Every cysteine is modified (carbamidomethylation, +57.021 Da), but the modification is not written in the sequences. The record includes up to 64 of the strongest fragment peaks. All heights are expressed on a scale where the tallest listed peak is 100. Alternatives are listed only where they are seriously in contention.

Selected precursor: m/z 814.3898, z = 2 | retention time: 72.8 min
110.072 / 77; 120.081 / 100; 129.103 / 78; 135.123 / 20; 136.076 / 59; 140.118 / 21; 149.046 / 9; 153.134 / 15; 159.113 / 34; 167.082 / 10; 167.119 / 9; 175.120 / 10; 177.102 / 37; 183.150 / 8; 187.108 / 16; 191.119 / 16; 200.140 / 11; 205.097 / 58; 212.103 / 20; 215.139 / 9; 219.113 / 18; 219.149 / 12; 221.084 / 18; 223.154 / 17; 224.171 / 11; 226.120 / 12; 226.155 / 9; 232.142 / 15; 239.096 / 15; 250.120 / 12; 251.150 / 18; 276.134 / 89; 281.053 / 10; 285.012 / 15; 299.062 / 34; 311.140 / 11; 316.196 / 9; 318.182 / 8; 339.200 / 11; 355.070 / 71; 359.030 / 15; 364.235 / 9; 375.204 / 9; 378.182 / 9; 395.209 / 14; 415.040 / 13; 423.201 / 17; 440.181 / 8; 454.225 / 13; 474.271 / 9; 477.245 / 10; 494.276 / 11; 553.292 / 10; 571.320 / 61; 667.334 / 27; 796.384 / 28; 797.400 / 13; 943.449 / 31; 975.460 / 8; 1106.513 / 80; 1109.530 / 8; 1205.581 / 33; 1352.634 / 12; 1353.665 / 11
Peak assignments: Imm-F 120.081; b3 276.134; y9 1106.513; Imm-Y 136.076; b2 205.097; a2 177.102; y10 1205.581; y8 943.449; y7 796.384; y6 667.334; y1-H2O 135.123; internal FA 219.113; b4 423.201; internal FA-CO 191.119; y1 153.134; a4 395.209; y4 454.225; y11 1352.634; internal YF 311.140; y2 224.171; y3 339.200; y5 553.292; internal AFV 318.182; internal YFE 440.181
Top hit: GFAFVYFENVDDAK(+6.02) - near certain, 99%
Modifications: a heavy SILAC label on K14
Molecular formula: C71[13C]6H104N16O23
Monoisotopic mass: 1626.7662 Da
Bonds covered: 12 of 13
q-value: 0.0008
Source protein: Transformer-2 protein homolog beta (Tra2b, P62996)
Location: 160-173
Organism: Mus musculus

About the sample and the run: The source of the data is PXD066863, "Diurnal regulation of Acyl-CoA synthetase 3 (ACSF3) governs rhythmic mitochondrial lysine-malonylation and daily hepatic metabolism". The material is from Mus musculus. The study asks how the mitochondrial enzyme ACSF3 drives daily rhythms of protein lysine malonylation and hepatic metabolism. Livers from control shRNA and Acsf3 knockdown mice were collected around the clock, spiked with a common heavy SILAC liver reference, and malonylated peptides were enriched and quantified. Sample details: material: liver; genotype: Acsf3 knockdown (sh-Acsf3); time: 21 hour; extract: anti-malonyl-lysine antibody enrichment; spike-in: heavy SILAC liver reference mix. Enzyme: trypsin. Instrument and fragmentation method: Orbitrap Exploris 480, HCD.